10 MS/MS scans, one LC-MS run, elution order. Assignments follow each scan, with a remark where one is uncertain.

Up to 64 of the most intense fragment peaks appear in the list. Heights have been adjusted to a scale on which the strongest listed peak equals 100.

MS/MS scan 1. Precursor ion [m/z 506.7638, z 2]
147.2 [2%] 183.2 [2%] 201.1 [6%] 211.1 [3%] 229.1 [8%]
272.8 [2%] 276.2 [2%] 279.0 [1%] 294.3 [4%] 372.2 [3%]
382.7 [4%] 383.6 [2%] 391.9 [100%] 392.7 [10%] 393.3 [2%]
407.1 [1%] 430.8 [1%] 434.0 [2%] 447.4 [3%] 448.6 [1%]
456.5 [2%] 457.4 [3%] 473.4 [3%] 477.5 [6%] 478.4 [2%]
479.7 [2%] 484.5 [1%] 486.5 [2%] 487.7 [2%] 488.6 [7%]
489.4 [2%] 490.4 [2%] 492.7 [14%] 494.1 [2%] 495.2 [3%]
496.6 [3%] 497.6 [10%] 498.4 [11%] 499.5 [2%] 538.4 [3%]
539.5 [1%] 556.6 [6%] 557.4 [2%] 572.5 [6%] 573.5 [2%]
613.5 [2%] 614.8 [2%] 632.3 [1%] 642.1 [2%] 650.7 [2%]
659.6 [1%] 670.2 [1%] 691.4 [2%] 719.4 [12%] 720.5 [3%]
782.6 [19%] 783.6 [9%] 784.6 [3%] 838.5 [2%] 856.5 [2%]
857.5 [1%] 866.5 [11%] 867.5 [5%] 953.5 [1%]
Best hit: RPSQSYFK (moderate)
Precursor neutral mass: 1011.513 Da
Peak identities: 294.3: y2, 457.4: y3, 272.8: y4^2, 856.5: y7, 719.4: b6, 866.5: b7, 538.4: b5-H2O, 497.6: precursor-H2O^2, 720.5: b6 13C, 857.5: y7 13C, 867.5: b7 13C

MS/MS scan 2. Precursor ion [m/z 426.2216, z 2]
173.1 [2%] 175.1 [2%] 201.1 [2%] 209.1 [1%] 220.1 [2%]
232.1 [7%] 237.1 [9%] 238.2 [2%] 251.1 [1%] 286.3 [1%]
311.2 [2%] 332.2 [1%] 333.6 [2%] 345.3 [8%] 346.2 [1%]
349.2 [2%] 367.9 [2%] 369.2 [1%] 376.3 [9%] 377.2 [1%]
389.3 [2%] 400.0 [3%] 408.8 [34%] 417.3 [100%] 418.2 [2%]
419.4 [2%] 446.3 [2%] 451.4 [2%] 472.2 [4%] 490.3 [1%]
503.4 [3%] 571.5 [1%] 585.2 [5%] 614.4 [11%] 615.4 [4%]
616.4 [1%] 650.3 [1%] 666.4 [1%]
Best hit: QGYGTIGR (strong)
PTMs: none; Backbone bonds with an ion: 4 of 7; Organism: Trypanosoma brucei; Precursor neutral mass: 850.429 Da
Peak identities: 175.1: y1, 232.1: y2, 345.3: y3, 503.4: y5, 417.3: precursor-H2O^2

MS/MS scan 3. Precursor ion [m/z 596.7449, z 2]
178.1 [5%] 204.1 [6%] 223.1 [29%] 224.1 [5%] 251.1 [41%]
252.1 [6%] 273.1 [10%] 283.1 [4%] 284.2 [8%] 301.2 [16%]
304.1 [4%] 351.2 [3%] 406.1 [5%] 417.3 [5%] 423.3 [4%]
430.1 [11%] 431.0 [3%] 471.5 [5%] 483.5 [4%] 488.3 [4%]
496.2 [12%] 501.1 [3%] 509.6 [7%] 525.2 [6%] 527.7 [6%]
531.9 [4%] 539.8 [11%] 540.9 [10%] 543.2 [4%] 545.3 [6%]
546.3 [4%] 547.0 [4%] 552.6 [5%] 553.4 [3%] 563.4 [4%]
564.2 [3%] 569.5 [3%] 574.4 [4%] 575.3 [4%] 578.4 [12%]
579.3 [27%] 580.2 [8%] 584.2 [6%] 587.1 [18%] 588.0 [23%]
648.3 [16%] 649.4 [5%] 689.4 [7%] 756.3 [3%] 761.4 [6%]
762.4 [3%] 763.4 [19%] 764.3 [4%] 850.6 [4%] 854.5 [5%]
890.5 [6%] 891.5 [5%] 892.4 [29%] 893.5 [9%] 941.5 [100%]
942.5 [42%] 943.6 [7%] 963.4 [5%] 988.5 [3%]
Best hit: NWEDGDTAER (moderate)
Precursor neutral mass: 1191.475 Da
Peak identities: 304.1: y2, 648.3: y6, 763.4: y7, 892.4: y8, 539.8: y9^2, 301.2: b2, 430.1: b3, 545.3: b4, 283.1: b2-H2O, 284.2: b2-NH3, 584.2: b5-H2O, 273.1: a2, 588.0: precursor-H2O^2, 431.0: b3 13C, 649.4: y6 13C, 764.3: y7 13C, 893.5: y8 13C

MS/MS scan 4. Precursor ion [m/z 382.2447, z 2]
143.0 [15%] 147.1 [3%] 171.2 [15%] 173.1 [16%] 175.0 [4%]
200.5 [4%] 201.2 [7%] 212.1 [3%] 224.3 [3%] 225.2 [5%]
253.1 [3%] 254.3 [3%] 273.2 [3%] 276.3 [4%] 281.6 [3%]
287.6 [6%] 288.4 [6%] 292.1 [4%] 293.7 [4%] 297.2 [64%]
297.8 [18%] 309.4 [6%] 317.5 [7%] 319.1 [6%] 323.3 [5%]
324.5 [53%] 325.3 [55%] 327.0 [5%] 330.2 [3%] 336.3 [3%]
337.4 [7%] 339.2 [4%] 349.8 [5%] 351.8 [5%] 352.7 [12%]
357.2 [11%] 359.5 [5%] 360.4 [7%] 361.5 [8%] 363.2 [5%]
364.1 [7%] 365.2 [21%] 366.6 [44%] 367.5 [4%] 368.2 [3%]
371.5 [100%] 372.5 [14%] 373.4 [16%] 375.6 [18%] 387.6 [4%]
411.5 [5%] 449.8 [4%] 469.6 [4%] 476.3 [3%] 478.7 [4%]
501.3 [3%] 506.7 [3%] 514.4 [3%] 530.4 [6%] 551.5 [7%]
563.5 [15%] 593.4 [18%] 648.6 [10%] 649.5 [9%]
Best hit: unidentified
Precursor neutral mass: 762.475 Da

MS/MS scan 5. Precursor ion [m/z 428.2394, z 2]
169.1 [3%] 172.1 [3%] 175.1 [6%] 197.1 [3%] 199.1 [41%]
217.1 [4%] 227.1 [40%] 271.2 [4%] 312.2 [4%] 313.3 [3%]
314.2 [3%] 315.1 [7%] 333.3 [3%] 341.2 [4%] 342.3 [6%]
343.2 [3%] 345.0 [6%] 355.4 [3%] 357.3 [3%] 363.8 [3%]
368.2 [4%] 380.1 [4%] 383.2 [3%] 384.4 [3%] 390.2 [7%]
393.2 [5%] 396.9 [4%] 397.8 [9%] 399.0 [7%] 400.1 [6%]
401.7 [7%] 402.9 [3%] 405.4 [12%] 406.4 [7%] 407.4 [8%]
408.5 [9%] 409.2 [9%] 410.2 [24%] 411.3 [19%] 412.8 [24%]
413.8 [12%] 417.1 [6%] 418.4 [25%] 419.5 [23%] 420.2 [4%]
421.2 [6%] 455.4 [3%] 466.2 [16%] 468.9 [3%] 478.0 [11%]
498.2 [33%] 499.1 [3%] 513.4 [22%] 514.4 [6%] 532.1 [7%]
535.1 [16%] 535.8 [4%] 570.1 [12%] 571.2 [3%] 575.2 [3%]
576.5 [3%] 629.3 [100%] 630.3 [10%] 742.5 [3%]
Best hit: LLYGFSR (moderate)
Precursor neutral mass: 854.464 Da
Peak identities: 175.1: y1, 409.2: y3, 466.2: y4, 629.3: y5, 742.5: y6, 227.1: b2, 390.2: b3, 199.1: a2, 630.3: y5 13C

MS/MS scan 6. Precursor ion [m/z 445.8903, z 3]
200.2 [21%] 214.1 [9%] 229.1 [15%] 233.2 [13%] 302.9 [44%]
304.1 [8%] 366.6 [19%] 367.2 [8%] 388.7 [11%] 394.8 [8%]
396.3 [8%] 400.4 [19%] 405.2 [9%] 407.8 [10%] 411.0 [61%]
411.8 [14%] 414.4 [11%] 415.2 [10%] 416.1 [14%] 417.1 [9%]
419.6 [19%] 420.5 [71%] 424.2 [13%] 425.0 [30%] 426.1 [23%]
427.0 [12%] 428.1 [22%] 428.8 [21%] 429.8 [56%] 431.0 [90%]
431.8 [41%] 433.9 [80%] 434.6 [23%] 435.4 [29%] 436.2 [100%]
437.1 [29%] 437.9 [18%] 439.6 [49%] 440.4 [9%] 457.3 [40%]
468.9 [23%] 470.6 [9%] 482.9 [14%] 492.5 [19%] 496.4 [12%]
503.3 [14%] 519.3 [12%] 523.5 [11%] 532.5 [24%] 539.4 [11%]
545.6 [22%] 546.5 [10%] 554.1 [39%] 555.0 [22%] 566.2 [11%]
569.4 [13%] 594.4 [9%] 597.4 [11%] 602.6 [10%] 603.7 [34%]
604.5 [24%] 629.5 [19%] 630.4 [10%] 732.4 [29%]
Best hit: HGFINYFGPQR (very weak)
Precursor neutral mass: 1334.649 Da
Peak identities: 400.4: y3, 457.3: y4, 604.5: y5, 302.9: y5^2, 569.4: b5, 732.4: b6, 468.9: b8^2

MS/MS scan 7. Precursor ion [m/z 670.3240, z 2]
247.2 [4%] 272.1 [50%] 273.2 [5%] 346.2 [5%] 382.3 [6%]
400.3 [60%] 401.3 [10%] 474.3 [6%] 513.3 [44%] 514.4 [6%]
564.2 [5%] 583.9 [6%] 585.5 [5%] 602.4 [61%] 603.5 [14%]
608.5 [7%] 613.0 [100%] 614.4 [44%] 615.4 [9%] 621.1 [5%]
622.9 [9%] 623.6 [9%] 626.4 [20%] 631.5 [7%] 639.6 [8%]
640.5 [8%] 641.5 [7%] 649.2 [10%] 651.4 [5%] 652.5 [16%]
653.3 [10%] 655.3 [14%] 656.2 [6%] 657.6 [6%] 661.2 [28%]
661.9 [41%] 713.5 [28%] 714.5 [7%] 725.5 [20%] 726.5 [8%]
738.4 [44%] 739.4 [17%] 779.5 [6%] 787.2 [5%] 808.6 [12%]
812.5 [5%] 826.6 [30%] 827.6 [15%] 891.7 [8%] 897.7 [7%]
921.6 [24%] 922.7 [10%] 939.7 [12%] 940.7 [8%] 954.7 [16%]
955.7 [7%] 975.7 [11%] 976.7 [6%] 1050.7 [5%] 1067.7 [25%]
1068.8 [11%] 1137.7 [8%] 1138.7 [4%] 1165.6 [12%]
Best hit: no confident match
Precursor neutral mass: 1338.633 Da

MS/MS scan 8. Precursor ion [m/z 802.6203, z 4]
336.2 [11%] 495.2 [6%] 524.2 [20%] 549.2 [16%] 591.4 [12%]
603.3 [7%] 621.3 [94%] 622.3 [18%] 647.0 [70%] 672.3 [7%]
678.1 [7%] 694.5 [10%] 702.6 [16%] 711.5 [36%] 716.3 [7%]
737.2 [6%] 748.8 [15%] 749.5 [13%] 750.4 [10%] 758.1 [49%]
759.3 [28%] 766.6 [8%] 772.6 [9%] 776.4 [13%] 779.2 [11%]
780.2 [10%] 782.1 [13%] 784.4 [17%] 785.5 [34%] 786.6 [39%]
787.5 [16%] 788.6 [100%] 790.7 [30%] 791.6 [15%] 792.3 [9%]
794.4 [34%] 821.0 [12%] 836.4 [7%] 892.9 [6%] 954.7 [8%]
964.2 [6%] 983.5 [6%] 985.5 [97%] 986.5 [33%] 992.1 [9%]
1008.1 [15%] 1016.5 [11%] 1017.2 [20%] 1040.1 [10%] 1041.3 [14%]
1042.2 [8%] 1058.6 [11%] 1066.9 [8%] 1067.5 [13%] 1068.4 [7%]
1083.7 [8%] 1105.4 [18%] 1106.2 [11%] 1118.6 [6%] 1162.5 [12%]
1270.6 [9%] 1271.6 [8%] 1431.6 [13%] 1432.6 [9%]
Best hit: not identified
Precursor neutral mass: 3206.452 Da

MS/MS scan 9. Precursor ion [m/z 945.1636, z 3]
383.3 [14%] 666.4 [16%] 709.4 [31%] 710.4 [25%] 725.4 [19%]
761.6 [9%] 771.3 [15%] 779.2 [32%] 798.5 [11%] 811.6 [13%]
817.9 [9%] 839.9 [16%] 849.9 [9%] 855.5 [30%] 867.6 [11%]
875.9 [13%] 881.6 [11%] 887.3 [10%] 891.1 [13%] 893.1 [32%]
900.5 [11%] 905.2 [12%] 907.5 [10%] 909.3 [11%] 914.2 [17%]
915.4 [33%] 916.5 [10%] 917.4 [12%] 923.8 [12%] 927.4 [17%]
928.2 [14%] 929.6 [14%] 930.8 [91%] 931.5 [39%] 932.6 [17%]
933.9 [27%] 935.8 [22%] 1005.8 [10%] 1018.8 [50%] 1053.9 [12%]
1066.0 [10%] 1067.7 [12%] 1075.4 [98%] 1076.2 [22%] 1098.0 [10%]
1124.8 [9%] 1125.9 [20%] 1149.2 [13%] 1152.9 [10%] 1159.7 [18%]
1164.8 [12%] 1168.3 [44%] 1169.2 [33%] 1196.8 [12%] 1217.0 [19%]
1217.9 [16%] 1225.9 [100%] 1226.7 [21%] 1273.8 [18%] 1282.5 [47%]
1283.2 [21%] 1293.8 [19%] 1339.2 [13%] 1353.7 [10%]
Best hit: not identified
Precursor neutral mass: 2832.469 Da

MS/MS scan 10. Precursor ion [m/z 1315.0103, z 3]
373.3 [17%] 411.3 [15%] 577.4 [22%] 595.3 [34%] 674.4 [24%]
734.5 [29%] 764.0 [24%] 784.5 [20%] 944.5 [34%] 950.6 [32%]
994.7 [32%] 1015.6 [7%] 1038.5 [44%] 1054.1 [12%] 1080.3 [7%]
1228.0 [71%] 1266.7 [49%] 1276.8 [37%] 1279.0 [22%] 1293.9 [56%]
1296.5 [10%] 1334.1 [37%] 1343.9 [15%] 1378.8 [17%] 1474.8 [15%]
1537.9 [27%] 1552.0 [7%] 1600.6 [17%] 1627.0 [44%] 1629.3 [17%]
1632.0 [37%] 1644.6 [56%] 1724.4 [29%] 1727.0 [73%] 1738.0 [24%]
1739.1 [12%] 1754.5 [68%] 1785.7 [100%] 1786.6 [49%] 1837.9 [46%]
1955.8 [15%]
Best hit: no confident match
Precursor neutral mass: 3942.009 Da

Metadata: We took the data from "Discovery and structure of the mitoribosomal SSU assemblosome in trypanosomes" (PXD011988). This sample is of Trypanosoma brucei brucei TREU927 origin. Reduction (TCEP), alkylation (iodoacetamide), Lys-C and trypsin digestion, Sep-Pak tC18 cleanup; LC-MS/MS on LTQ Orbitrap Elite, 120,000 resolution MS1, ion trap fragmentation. Experimental condition: strain: TREU927; material: affinity-purified mitoribosomal small subunit assembly intermediate. Proteins were subjected to digestion with trypsin. Which instrument? LTQ Orbitrap Elite. Fragment m/z values are accurate only to about 0.5.